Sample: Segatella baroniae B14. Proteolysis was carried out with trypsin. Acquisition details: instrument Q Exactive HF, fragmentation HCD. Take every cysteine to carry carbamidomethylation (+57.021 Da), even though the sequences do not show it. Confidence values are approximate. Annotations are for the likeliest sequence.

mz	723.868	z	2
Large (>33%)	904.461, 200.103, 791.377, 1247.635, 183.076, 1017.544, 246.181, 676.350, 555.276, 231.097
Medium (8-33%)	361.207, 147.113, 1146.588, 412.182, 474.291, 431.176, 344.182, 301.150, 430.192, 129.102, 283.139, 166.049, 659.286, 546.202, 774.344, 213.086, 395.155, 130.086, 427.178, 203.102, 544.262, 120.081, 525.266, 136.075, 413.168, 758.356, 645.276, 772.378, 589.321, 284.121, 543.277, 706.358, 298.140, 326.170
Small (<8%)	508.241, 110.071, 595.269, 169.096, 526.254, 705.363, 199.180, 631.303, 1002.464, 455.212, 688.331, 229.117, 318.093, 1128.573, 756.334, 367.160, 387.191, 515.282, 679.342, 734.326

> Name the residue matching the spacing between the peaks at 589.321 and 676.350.
The difference is 87.029, which corresponds to serine (S), residue mass 87.032.

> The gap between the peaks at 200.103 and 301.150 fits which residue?
Measured gap 101.047 versus residue mass 101.048: a match to threonine (T).

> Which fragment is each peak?
| m/z | ion |
|---|---|
| 147.11 | y1 |
| 246.18 | y2 |
| 361.21 | y3 |
| 474.29 | y4 |
| 589.32 | y5 |
| 676.35 | y6 |
| 791.38 | y7 |
| 904.46 | y8 |
| 1017.54 | y9 |
| 1146.59 | y10 |
| 1247.64 | y11 |
| 200.10 | b2 |
| 301.15 | b3 |
| 430.19 | b4 |
| 543.28 | b5 |
| 129.10 | y1-H2O |
| 130.09 | y1-NH3 |
| 344.18 | y3-NH3 |
| 774.34 | y7-NH3 |
| 387.19 | y7-H2O++ |
| 1128.57 | y10-H2O |
| 679.34 | y12-H2O++ |
| 183.08 | b2-NH3 |
| 283.14 | b3-H2O |
| 284.12 | b3-NH3 |
| 412.18 | b4-H2O |
| 413.17 | b4-NH3 |
| 525.27 | b5-H2O |
| 526.25 | b5-NH3 |
| 515.28 | a5 |
| 203.10 | internal TE-CO |
| 213.09 | internal TE-H2O |
| 229.12 | internal LD |
| 231.10 | internal TE |
| 318.09 | internal DSD |
| 431.18 | internal LDSD |

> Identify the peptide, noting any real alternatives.
AQTEILDSDIDVK
ID confidence: 99%
Lower-ranked matches: none close

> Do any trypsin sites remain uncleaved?
It has none.

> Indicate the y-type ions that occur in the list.
y1, y2, y3, y4, y5, y6, y7, y8, y9, y10 and y11.